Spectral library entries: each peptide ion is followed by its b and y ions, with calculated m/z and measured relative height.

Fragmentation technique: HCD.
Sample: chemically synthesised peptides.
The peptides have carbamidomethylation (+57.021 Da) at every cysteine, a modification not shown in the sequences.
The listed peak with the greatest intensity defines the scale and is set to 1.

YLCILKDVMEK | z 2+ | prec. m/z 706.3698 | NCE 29
x=147.113 y=0.28 = y1+
x=276.155 y=0.19 = y2+
x=277.155 y=0.31 = b2+
x=407.196 y=0.12 = y3+
x=437.185 y=0.59 = b3+
x=506.264 y=0.25 = y4+
x=550.269 y=0.16 = b4+
x=568.296 y=1.00 = y9++
x=568.796 y=0.53 = b9++
x=621.291 y=0.22 = y5+
x=624.838 y=0.41 = y10++
x=663.353 y=0.06 = b5+
x=749.386 y=0.34 = y6+
x=862.470 y=0.59 = y7+
x=906.475 y=0.16 = b7+
x=975.554 y=0.38 = y8+
x=1005.544 y=0.12 = b8+
x=1135.585 y=0.66 = y9+
x=1136.584 y=0.44 = b9+
x=1265.627 y=0.06 = b10+

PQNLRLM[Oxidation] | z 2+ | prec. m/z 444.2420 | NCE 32
x=166.053 y=0.12 = y1+
x=226.119 y=0.50 = b2+
x=279.137 y=0.09 = y2+
x=305.177 y=0.07 = b5++
x=340.162 y=0.10 = b3+
x=361.719 y=0.02 = b6++
x=435.238 y=0.17 = y3+
x=453.246 y=0.02 = b4+
x=548.323 y=0.16 = y4+
x=609.347 y=0.09 = b5+
x=662.365 y=1.00 = y5+
x=790.424 y=0.88 = y6+

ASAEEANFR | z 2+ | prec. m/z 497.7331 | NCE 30
x=159.076 y=0.33 = b2+
x=175.119 y=0.11 = y1+
x=230.114 y=0.05 = b3+
x=322.187 y=0.11 = y2+
x=359.156 y=0.06 = b4+
x=383.180 y=0.03 = y6++
x=418.698 y=0.03 = y7++
x=436.230 y=0.20 = y3+
x=462.215 y=0.02 = y8++
x=507.267 y=0.64 = y4+
x=636.310 y=1.00 = y5+
x=765.353 y=0.69 = y6+
x=836.390 y=0.57 = y7+
x=923.422 y=0.09 = y8+

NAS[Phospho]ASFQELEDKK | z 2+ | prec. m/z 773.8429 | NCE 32
x=147.113 y=0.38 = y1+
x=186.087 y=0.49 = b2+
x=275.208 y=1.00 = y2+
x=353.086 y=0.17 = b3+
x=381.206 y=0.03 = y6++
x=390.235 y=0.48 = y3+
x=424.123 y=0.03 = b4+
x=445.235 y=0.02 = y7++
x=511.155 y=0.04 = b5+
x=518.769 y=0.14 = y8++
x=519.277 y=0.52 = y4+
x=562.285 y=0.16 = y9++
x=597.804 y=0.28 = y10++
x=681.303 y=0.07 = y11++
x=761.404 y=0.54 = y6+
x=889.463 y=0.51 = y7+
x=915.324 y=0.02 = b8+
x=1036.531 y=0.64 = y8+
x=1123.563 y=0.89 = y9+
x=1157.451 y=0.03 = b10+
x=1194.600 y=0.95 = y10+
x=1361.599 y=0.08 = y11+

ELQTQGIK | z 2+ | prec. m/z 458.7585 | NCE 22
x=147.113 y=0.33 = y1+
x=243.134 y=0.19 = b2+
x=260.197 y=0.05 = y2+
x=317.218 y=0.43 = y3+
x=337.695 y=0.33 = y6++
x=371.193 y=0.05 = b3+
x=394.237 y=0.10 = y7++
x=445.277 y=0.29 = y4+
x=546.325 y=1.00 = y5+
x=674.383 y=0.71 = y6+

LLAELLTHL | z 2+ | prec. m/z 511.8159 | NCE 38
x=227.175 y=0.46 = b2+
x=269.161 y=1.00 = y2+
x=298.213 y=0.08 = b3+
x=370.208 y=0.55 = y3+
x=427.255 y=0.10 = b4+
x=483.293 y=0.19 = y4+
x=540.339 y=0.01 = b5+
x=596.377 y=0.20 = y5+
x=725.419 y=0.11 = y6+
x=796.456 y=0.42 = y7+
x=891.530 y=0.02 = b8+
x=909.540 y=0.08 = y8+

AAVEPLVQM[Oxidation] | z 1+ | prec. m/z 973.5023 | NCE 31
x=143.081 y=0.04 = b2+
x=166.053 y=0.09 = y1+
x=242.150 y=0.23 = b3+
x=294.112 y=0.47 = y2+
x=371.193 y=0.17 = b4+
x=393.180 y=0.23 = y3+
x=468.245 y=0.11 = b5+
x=506.264 y=0.03 = y4+
x=581.329 y=0.29 = b6+
x=603.317 y=1.00 = y5+
x=680.398 y=0.18 = b7+
x=732.360 y=0.04 = y6+
x=808.456 y=0.05 = b8+

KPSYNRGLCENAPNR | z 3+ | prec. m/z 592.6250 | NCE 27
x=175.119 y=0.20 = y1+
x=226.155 y=0.65 = b2+
x=289.162 y=0.06 = y2+
x=313.187 y=0.28 = b3+
x=386.215 y=0.19 = y3+
x=457.252 y=0.08 = y4+
x=476.250 y=0.08 = b4+
x=487.230 y=0.05 = y8++
x=571.295 y=0.14 = y5+
x=590.293 y=0.03 = b5+
x=603.290 y=0.01 = b10++
x=650.812 y=0.02 = y11++
x=695.830 y=0.03 = b12++
x=700.337 y=0.46 = y6+
x=732.344 y=0.05 = y12++
x=746.394 y=0.06 = b6+
x=775.860 y=0.28 = y13++
x=801.378 y=0.01 = b14++
x=824.386 y=1.00 = y14++
x=860.368 y=1.00 = y7+
x=916.500 y=0.03 = b8+
x=973.452 y=0.49 = y8+

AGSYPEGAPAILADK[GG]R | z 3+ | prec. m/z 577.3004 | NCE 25
x=129.066 y=0.03 = b2+
x=175.119 y=0.02 = y1+
x=216.098 y=0.06 = b3+
x=302.164 y=0.03 = y4++
x=358.706 y=0.08 = y5++
x=379.161 y=0.04 = b4+
x=415.248 y=0.02 = y6++
x=417.257 y=0.10 = y2+
x=499.293 y=0.09 = y8++
x=532.284 y=0.14 = y3+
x=603.321 y=0.37 = y4+
x=627.844 y=0.02 = y11++
x=676.370 y=1.00 = y12++
x=716.405 y=0.24 = y5+
x=733.315 y=0.06 = b8+
x=757.902 y=0.08 = y13++
x=801.418 y=0.01 = y14++
x=829.489 y=0.04 = y6+
x=829.928 y=0.02 = y15++
x=900.526 y=0.02 = y7+
x=901.405 y=0.12 = b10+
x=997.579 y=0.19 = y8+
x=1014.489 y=0.12 = b11+
x=1125.637 y=0.02 = y10+

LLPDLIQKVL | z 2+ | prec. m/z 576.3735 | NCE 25
x=132.102 y=0.02 = y1+
x=227.175 y=0.16 = b2+
x=231.170 y=0.02 = y2+
x=359.265 y=0.02 = y3+
x=461.292 y=0.04 = b8++
x=463.289 y=1.00 = y8++
x=487.324 y=0.05 = y4+
x=510.826 y=0.03 = b9++
x=600.408 y=0.02 = y5+
x=713.492 y=0.03 = y6+
x=921.577 y=0.05 = b8+
x=925.572 y=0.35 = y8+
x=1020.645 y=0.03 = b9+